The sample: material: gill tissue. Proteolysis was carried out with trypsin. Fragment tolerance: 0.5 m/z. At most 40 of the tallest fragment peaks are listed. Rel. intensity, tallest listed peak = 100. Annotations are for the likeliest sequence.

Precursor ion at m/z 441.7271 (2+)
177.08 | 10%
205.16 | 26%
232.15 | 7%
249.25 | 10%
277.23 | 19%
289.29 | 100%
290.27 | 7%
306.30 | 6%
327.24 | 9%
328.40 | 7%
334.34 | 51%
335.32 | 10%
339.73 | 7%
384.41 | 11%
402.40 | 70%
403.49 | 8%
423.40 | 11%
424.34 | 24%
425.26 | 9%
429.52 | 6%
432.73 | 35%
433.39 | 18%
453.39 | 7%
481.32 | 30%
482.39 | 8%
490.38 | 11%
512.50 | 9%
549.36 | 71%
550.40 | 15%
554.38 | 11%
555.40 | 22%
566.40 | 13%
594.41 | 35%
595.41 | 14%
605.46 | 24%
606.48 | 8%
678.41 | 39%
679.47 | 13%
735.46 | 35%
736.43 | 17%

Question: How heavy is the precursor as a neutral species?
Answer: 881.440 Da, found by subtracting 1.00728 from the m/z and multiplying the difference by 2.

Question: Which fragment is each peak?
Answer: 177.08 [a2] | 205.16 [b2] | 232.15 [y2] | 289.29 [y3] | 306.30 [a3] | 334.34 [b3] | 339.73 [y6++] | 402.40 [y4] | 403.49 [y4 13C] | 432.73 [parent-H2O++] | 453.39 [a4] | 481.32 [b4] | 482.39 [b4 13C] | 549.36 [y5] | 550.40 [y5 13C] | 566.40 [a5] | 594.41 [b5] | 595.41 [b5 13C] | 678.41 [y6] | 679.47 [y6 13C] | 735.46 [y7] | 736.43 [y7 13C]

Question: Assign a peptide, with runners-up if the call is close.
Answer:
1. FGEFLGGR 0.99